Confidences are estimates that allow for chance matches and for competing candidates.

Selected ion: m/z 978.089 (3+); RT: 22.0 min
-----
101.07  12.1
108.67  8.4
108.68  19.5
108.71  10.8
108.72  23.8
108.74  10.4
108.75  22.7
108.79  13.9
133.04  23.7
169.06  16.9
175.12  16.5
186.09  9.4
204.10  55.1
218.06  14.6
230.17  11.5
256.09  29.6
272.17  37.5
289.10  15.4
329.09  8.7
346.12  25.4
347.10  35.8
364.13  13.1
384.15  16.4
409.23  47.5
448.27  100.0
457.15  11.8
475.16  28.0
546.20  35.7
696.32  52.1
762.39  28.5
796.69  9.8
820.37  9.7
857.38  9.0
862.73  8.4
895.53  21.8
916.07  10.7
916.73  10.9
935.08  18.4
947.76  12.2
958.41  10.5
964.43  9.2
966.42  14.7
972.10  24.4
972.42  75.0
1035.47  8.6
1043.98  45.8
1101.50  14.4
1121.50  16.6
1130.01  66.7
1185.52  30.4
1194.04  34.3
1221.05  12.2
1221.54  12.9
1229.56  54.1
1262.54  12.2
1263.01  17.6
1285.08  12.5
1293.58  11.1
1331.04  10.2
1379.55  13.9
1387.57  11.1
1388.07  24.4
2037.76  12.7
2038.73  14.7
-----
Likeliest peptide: (+42.01)-SGC(+57.02)QAQGDC(+57.02)C(+57.02)SRPC(+57.02)GAQDK(+229.16)EHPR - 99%
Modified residues: acetylation on the N-terminus, carbamidomethylation on C3, carbamidomethylation on C9, carbamidomethylation on C10, carbamidomethylation on C14 and a TMT 6/10/11-plex tag on K19
Formula: C110[13C]4H183N40[15N]O42S4
Theoretical neutral mass: 2931.2432 Da
Cleavages seen: 13 of 22
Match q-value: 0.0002
Taxon: Mus musculus
Observed mass: 2931.245 Da
Peak annotations: 101.07 = imm(Q); 133.04 = imm(C(cam)); 169.06 = b2-H2O; 175.12 = y1; 186.09 = int(QG); 218.06 = int(GC(+57.02)); 230.17 = intact tag; 272.17 = y2; 289.10 = int(C(+57.02)Q); 329.09 = b3-H2O; 346.12 = int(GC(+57.02)Q); 347.10 = b3; 409.23 = y3; 448.27 = y5²⁺; 457.15 = b4-H2O; 475.16 = b4; 546.20 = b5; 762.39 = y11²⁺; 862.73 = y20³⁺; 895.53 = y5; 916.07 = y21³⁺; 935.08 = y22³⁺; 972.42 = precursor-NH3³⁺; 1035.47 = y15-NH3²⁺; 1043.98 = y15²⁺; 1101.50 = y16²⁺; 1121.50 = y17-NH3²⁺; 1130.01 = y17²⁺; 1185.52 = y18-NH3²⁺; 1194.04 = y18²⁺; 1221.05 = y19-NH3²⁺; 1229.56 = y19²⁺; 1285.08 = y20-NH3²⁺; 1293.58 = y20²⁺; 1331.04 = b21²⁺

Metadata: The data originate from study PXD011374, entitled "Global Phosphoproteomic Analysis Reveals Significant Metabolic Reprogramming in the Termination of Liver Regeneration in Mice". The specimen is from Mus musculus. Experimental condition: material: liver; extract: phosphopeptides (IMAC enrichment). Cleavage enzyme: trypsin. Fragmentation: HCD; instrument: Q Exactive Plus.